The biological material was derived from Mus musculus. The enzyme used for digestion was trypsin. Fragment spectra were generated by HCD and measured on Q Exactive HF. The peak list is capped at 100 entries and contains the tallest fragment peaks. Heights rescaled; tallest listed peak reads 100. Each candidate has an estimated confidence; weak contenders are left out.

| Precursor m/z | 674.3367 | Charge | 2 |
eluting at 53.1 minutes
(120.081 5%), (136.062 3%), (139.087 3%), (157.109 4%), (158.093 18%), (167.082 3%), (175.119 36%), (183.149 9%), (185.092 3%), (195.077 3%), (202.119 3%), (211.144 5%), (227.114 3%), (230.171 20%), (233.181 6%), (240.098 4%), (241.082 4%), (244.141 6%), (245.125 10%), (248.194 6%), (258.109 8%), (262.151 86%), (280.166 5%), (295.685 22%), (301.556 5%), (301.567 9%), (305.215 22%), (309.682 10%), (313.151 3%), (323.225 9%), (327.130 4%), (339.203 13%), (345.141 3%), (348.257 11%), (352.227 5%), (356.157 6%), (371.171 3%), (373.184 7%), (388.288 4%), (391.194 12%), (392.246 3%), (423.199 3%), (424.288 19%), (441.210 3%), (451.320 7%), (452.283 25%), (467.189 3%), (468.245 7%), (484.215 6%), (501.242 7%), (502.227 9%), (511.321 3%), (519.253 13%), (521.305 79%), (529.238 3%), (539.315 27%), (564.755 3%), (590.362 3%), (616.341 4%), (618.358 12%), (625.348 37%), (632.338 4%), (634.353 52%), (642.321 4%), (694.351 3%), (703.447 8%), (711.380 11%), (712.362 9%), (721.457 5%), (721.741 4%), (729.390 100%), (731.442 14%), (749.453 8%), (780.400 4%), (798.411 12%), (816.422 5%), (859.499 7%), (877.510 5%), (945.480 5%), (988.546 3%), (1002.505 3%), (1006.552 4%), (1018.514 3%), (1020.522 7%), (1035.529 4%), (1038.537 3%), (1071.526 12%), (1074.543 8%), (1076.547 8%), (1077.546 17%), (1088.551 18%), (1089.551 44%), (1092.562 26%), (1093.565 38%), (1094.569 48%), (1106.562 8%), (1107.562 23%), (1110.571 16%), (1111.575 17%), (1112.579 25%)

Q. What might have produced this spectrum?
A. [+304.2071]-FS[+79.9663]PIQESR 99%

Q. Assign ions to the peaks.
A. Imm-F 120.081, y1-H2O 157.109, y1-NH3 158.093, y1 175.119, internal PI-CO 183.149, internal PI 211.144, internal QE-H2O 240.098, y2-H2O 244.141, y2-NH3 245.125, internal QE 258.109, y2 262.151, tag ion 305.215, internal QES-H2O 327.130, internal PIQ 339.203, internal QES 345.141, y3-H2O 373.184, y3 391.194, a1 424.288, b1 452.283, internal PIQE 468.245, y4-H2O 501.242, y4-NH3 502.227, y4 519.253, b2-H3PO4 521.305, b3-H3PO4 618.358, prec-H3PO4^2 625.348, y5 632.338, y6-H2O 711.380, y6-NH3 712.362, y6 729.390, b4-H3PO4 731.442, y7-H3PO4 798.411, b5-H3PO4 859.499, b6-H3PO4 988.546

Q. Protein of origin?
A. Protein piccolo (Pclo, Q9QYX7), residues 4131 to 4138.

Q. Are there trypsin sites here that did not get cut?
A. The peptide contains none.

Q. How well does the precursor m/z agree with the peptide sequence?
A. That is an error of +2.4 ppm, since the calculated m/z is 674.3351.